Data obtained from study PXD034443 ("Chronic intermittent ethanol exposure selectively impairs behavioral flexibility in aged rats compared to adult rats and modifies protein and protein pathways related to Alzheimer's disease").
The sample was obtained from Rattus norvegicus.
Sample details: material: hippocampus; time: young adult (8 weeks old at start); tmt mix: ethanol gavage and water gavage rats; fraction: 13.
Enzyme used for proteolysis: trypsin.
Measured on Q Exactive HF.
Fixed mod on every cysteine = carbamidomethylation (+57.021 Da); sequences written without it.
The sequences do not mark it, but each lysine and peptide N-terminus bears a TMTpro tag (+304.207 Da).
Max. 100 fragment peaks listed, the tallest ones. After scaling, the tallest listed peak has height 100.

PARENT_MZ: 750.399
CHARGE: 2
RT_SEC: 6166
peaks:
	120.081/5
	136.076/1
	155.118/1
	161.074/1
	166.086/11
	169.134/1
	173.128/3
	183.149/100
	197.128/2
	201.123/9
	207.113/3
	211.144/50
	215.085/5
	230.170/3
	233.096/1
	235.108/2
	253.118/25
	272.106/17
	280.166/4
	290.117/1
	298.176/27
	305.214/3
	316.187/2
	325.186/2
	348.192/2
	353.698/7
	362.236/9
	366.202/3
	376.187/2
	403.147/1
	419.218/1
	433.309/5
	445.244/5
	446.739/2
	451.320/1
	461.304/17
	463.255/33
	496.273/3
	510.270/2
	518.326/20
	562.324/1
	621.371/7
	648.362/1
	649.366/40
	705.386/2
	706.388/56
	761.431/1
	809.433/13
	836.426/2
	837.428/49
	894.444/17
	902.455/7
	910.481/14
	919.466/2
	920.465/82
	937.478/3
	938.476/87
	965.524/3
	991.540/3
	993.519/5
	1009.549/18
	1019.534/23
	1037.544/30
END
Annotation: 183.149: internal-PI-CO | 938.476: b7 | 920.465: b7-H2O | 706.388: b5 | 211.144: internal-PI | 837.428: b6 | 649.366: b4 | 463.255: y4 | 1037.544: b8 | 298.176: internal-TVP | 253.118: y2 | 1019.534: b8-H2O | 518.326: b3 | 1009.549: a8 | 461.304: b2 | 272.106: internal-GMT-H2O | 910.481: a7 | 809.433: a6 | 166.086: y1 | 362.236: b1 | 201.123: internal-TV | 621.371: a4 | 215.085: internal-MT-H2O | 433.309: a2 | 445.244: y4-H2O | 120.081: imm(F) | 280.166: internal-TVP-H2O | 366.202: y3 | 305.214: cleaved tag | 173.128: internal-TV-CO | 235.108: y2-H2O | 197.128: internal-VP | 348.192: y3-H2O | 290.117: internal-GMT | 233.096: internal-MT | 562.324: y5 | 169.134: internal-VP-CO
Best match: GVGMGMTVPISF
Est. probability: 99%
Modified residues: only the fixed ones | Calculated mass: 1498.7848 Da | Matched intensity: 91% | Bond coverage: 11 of 11 | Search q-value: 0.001 | Protein: Heme-binding protein 1 (Hebp1, A0A9K3Y6Z3) | Location: 73-84 | Peptide ends: one end was not made by the enzyme | Stretches of unproven order: none